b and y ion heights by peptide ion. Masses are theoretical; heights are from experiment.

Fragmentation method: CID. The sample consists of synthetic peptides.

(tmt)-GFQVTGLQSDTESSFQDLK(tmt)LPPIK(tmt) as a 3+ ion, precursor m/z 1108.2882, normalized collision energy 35
1) 376.276 9 y1
2) 434.260 2 b2
3) 489.360 3 y2
4) 562.319 6 b3
5) 577.407 2 y6²⁺
6) 586.413 9 y3
7) 633.949 25 y7²⁺
8) 661.387 6 b4
9) 683.465 64 y4
10) 691.463 2 y8²⁺
11) 755.492 2 y9²⁺
12) 762.435 5 b5
13) 796.549 13 y5
14) 819.456 5 b6
15) 829.026 3 y10²⁺
16) 872.542 3 y11²⁺
17) 916.058 6 y12²⁺
18) 932.540 8 b7
19) 980.580 3 y13²⁺
20) 1031.103 10 y14²⁺
21) 1060.599 10 b8
22) 1088.617 4 y15²⁺
23) 1132.133 2 y16²⁺
24) 1147.631 2 b9
25) 1153.807 4 y6
26) 1196.162 6 y17²⁺
27) 1252.704 3 y18²⁺
28) 1262.658 13 b10
29) 1264.158 35 b19²⁺
30) 1266.891 4 y7
31) 1281.215 5 y19²⁺
32) 1320.700 100 b20²⁺
33) 1331.739 9 y20²⁺
34) 1363.706 2 b11
35) 1369.226 3 b21²⁺
36) 1381.273 4 y21²⁺
37) 1381.918 5 y8
38) 1417.752 4 b22²⁺
39) 1445.302 2 y22²⁺
40) 1474.294 14 b23²⁺
41) 1492.748 6 b12
42) 1509.977 2 y9
43) 1518.837 2 y23²⁺
44) 1579.780 2 b13
45) 1657.045 1 y10
46) 1666.812 2 b14
47) 1941.939 2 b16

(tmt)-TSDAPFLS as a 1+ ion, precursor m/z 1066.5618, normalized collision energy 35
1) 331.218 2 b1
2) 418.250 5 b2
3) 463.255 2 y4
4) 533.277 100 b3
5) 534.292 4 y5
6) 604.314 53 b4
7) 701.367 5 b5
8) 848.435 41 b6
9) 961.519 97 b7

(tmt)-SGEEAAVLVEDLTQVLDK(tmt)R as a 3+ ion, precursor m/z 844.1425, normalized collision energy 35
1) 266.692 100 y2²⁺
2) 317.202 4 b1
3) 324.206 4 y3²⁺
4) 374.224 5 b2
5) 430.282 4 y5²⁺
6) 503.266 18 b3
7) 532.377 53 y2
8) 544.835 8 y7²⁺
9) 601.377 86 y8²⁺
10) 632.309 23 b4
11) 647.404 13 y3
12) 658.890 23 y9²⁺
13) 703.346 23 b5
14) 723.412 8 y10²⁺
15) 760.488 18 y4
16) 772.946 22 y11²⁺
17) 774.383 51 b6
18) 829.488 25 y12²⁺
19) 859.556 14 y5
20) 873.452 68 b7
21) 879.022 9 y13²⁺
22) 914.541 13 y14²⁺
23) 950.059 29 y15²⁺
24) 986.536 41 b8
25) 987.615 19 y6
26) 1014.581 24 y16²⁺
27) 1079.102 6 y17²⁺
28) 1085.604 24 b9
29) 1088.662 22 y7
30) 1107.613 24 y18²⁺
31) 1178.654 37 b18²⁺
32) 1201.747 9 y8
33) 1214.647 15 b10
34) 1316.774 10 y9
35) 1329.674 46 b11
36) 1442.758 6 b12
37) 1445.816 13 y10
38) 1543.805 6 b13
39) 1544.885 6 y11
40) 1657.969 5 y12
41) 1671.864 3 b14
42) 1757.037 1 y13
43) 1770.932 5 b15
44) 1884.016 4 b16
45) 1999.043 70 b17

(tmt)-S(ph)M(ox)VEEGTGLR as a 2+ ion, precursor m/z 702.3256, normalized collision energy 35
1) 252.150 1 y5²⁺
2) 288.203 6 y2
3) 316.672 2 y6²⁺
4) 345.224 14 y3
5) 381.193 2 y7²⁺
6) 397.169 40 b1
7) 430.727 5 y8²⁺
8) 446.272 24 y4
9) 503.294 99 y5
10) 504.245 24 y9²⁺
11) 544.204 8 b2
12) 632.336 100 y6
13) 643.272 40 b3
14) 761.379 49 y7
15) 772.315 45 b4
16) 860.447 29 y8
17) 901.358 45 b5
18) 958.379 8 b6
19) 1007.483 36 y9
20) 1059.427 5 b7
21) 1116.448 6 b8
22) 1229.532 17 b9

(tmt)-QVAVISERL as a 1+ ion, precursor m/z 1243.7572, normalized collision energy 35
1) 358.229 10 b1
2) 417.246 1 y3
3) 457.297 27 b2
4) 504.278 3 y4
5) 528.334 69 b3
6) 617.362 4 y5
7) 627.403 100 b4
8) 716.430 3 y6
9) 740.487 84 b5
10) 787.467 6 y7
11) 827.519 28 b6
12) 886.536 12 y8
13) 956.561 42 b7
14) 1112.662 58 b8

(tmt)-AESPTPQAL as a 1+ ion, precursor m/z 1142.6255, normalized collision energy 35
1) 428.250 13 y4
2) 430.250 26 b2
3) 517.282 41 b3
4) 529.298 1 y5
5) 614.335 4 b4
6) 626.351 11 y6
7) 713.383 10 y7
8) 715.382 100 b5
9) 812.435 2 b6
10) 842.425 2 y8
11) 940.494 55 b7
12) 1011.531 89 b8

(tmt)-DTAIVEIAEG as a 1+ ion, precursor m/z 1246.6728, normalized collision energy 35
1) 446.245 11 b2
2) 517.282 34 b3
3) 518.246 21 y5
4) 630.366 57 b4
5) 729.434 45 b5
6) 730.398 64 y7
7) 858.477 100 b6
8) 971.561 53 b7
9) 1042.598 28 b8
10) 1171.641 13 b9

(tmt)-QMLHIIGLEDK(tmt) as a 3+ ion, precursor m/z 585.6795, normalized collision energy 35
1) 358.229 1 b1
2) 367.218 1 y4²⁺
3) 370.210 100 b4²⁺
4) 376.276 15 y1
5) 426.752 64 b5²⁺
6) 452.271 5 y6²⁺
7) 483.294 31 b6²⁺
8) 489.269 3 b2
9) 491.303 26 y2
10) 508.813 4 y7²⁺
11) 511.805 74 b7²⁺
12) 568.347 29 b8²⁺
13) 577.343 2 y8²⁺
14) 602.353 21 b3
15) 620.345 38 y3
16) 632.868 36 b9²⁺
17) 633.885 6 y9²⁺
18) 690.381 16 b10²⁺
19) 699.405 2 y10²⁺
20) 733.429 17 y4
21) 739.412 20 b4
22) 790.451 64 y5
23) 852.496 8 b5
24) 903.535 29 y6
25) 1016.619 3 y7

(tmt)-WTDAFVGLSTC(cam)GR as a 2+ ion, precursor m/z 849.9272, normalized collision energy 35
1) 375.682 2 y7²⁺
2) 392.171 1 y3
3) 416.250 11 b1
4) 493.219 2 y4
5) 517.297 5 b2
6) 534.269 2 y10²⁺
7) 580.251 8 y5
8) 632.324 90 b3
9) 642.306 1 y12²⁺
10) 693.335 4 y6
11) 703.361 18 b4
12) 750.356 22 y7
13) 949.498 22 b6
14) 996.493 13 y9
15) 1006.520 12 b7
16) 1067.530 100 y10
17) 1119.604 12 b8
18) 1182.557 11 y11
19) 1206.636 6 b9
20) 1283.605 26 y12
21) 1307.683 1 b10
22) 1524.735 4 b12

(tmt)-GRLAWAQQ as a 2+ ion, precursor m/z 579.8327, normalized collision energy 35
1) 275.135 4 y2
2) 287.192 1 b1
3) 314.211 4 b4²⁺
4) 346.172 3 y3
5) 407.250 17 b5²⁺
6) 436.741 2 y7²⁺
7) 442.769 19 b6²⁺
8) 443.293 25 b2
9) 506.798 100 b7²⁺
10) 532.251 12 y4
11) 556.377 7 b3
12) 627.414 12 b4
13) 813.493 13 b5
14) 872.474 2 y7
15) 884.530 24 b6
16) 1012.589 23 b7

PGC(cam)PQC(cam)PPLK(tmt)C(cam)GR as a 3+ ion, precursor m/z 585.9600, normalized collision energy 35
1) 315.112 28 b3
2) 375.218 3 y4²⁺
3) 392.171 1 y3
4) 480.287 4 y6²⁺
5) 528.813 41 y7²⁺
6) 540.224 3 b5
7) 608.828 12 y8²⁺
8) 672.858 4 y9²⁺
9) 682.854 4 b10²⁺
10) 700.254 4 b6
11) 721.384 100 y10²⁺
12) 791.380 1 b12²⁺
13) 801.399 15 y11²⁺
14) 829.910 28 y12²⁺
15) 1056.619 1 y7

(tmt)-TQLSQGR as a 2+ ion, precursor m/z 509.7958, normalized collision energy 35
1) 175.119 39 y1
2) 232.140 13 y2
3) 280.661 1 y5²⁺
4) 331.218 39 b1
5) 344.690 6 y6²⁺
6) 360.199 14 y3
7) 447.231 44 y4
8) 459.276 71 b2
9) 560.315 41 y5
10) 572.361 100 b3
11) 659.393 77 b4
12) 688.374 74 y6
13) 787.451 93 b5
14) 844.473 77 b6

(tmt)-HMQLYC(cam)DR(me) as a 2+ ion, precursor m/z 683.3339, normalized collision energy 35
1) 304.162 4 y2
2) 367.229 35 b1
3) 370.210 10 b4²⁺
4) 451.741 4 b5²⁺
5) 464.192 7 y3
6) 498.270 26 b2
7) 531.757 6 b6²⁺
8) 589.270 18 b7²⁺
9) 626.328 37 b3
10) 627.255 32 y4
11) 739.412 35 b4
12) 740.340 31 y5
13) 868.398 31 y6
14) 902.476 36 b5
15) 999.439 83 y7
16) 1062.506 9 b6
17) 1177.533 100 b7